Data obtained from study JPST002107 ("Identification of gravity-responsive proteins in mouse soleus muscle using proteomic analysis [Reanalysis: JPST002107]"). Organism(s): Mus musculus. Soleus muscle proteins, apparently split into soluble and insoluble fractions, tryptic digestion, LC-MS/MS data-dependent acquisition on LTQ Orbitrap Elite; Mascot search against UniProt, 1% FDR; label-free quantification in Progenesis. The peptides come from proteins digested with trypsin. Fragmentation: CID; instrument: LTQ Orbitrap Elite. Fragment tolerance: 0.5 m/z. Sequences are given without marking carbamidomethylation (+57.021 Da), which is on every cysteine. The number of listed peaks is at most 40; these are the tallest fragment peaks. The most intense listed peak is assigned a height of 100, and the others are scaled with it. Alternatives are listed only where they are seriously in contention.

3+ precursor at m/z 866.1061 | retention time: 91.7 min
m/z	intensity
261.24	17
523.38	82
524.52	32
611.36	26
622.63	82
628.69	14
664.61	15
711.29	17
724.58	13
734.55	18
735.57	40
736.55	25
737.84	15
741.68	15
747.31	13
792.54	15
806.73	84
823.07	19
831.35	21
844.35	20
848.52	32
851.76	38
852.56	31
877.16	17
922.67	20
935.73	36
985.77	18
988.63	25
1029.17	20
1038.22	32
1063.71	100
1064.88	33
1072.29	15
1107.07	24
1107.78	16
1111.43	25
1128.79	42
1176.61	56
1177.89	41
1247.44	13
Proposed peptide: NNIDK[+43.0058]LEGDHQLIQEALVFDNK, 60%; alternatively [+43.0058]-NNIDKLEGDHQLIQEALVFDNK, 25%; alternatively none of these, 15%
Localization is not certain.
Species: Mus musculus
Fragment assignments for the leading candidate: 261.24: y2+; 523.38: y4+; 622.63: y5+; 735.57: y6+; 806.73: y7+; 935.73: y8+; 1063.71: y9+; 1176.61: y10+; 628.69: b5+; 741.68: b6+; 711.29: b12++; 1111.43: b19++; 611.36: b5-NH3+; 724.58: b6-NH3+; 922.67: b16-H2O++; 524.52: y4+ iso1; 736.55: y6+ iso1; 1064.88: y9+ iso1